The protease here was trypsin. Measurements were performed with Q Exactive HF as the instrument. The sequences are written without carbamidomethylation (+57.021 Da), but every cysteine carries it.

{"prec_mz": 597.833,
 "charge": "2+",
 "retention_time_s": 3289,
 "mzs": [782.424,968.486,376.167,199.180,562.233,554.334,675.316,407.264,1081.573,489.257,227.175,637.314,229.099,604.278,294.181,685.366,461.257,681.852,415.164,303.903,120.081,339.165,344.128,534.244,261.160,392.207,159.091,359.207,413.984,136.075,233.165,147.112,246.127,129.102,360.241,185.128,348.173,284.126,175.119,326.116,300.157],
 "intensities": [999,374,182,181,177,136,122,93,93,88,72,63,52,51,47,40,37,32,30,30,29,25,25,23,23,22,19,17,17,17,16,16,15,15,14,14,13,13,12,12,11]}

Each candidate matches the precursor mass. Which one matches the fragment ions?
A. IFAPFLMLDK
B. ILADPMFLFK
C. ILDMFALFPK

(B)
The b and y ion matches total 3 for A, 9 for B and 4 for C.

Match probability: 99%
Fragment annotation: 120.08 -> immonium F; 129.10 -> y1-18; 147.11 -> y1; 185.13 -> int(LA); 199.18 -> a2; 227.18 -> b2; 229.10 -> int(PM); 233.17 -> int(FL-28); 261.16 -> int(FL); 294.18 -> y2; 300.16 -> int(LAD); 344.13 -> int(DPM); 376.17 -> int(PMF); 407.26 -> y3; 415.16 -> int(ADPM); 554.33 -> y4; 685.37 -> y5; 782.42 -> y6; 968.49 -> y8; 1081.57 -> y9